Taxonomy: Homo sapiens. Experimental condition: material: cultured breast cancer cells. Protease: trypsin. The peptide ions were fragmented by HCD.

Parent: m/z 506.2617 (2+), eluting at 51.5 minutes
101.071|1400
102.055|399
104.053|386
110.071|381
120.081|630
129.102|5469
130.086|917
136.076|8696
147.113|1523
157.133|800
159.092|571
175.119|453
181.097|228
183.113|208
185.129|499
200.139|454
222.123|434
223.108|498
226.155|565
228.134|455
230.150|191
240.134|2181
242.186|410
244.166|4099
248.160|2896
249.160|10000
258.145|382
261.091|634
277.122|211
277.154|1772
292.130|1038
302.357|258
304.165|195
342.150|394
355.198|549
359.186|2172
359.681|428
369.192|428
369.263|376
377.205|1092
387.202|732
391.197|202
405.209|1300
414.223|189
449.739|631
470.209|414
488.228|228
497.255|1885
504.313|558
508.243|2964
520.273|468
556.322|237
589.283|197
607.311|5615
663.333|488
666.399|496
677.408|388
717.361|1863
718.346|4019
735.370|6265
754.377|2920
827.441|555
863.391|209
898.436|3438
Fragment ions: 147.113: y1 +K | 248.160: y2 +T | 377.205: y3 +E | 508.243: y4 +M | 607.311: y5 +V | 735.370: y6 +Q | 898.436: y7 +Y | 277.154: b2 +LY | 405.209: b3 +Q | 129.102: y1-H2O | 130.086: y1-NH3 | 230.150: y2-H2O | 717.361: y6-H2O | 718.346: y6-NH3 | 387.202: b3-H2O | 249.160: a2 | 497.255: precursor-H2O^2 | 200.139: internal QV-CO | 228.134: internal QV | 261.091: internal ME | 292.130: internal YQ | 391.197: internal YQV | 101.071: Imm-Q | 102.055: Imm-E | 104.053: Imm-M | 136.076: Imm-Y
Peptide: LYQVMETK
Match confidence: almost certain
Competing matches: n/a
PTMs: none
Calculated mass: 1010.5107 Da
Precursor mass error: -1.8 ppm
Explained intensity: 72%
Neutral mass: 1010.509 Da
Order taken from the database: none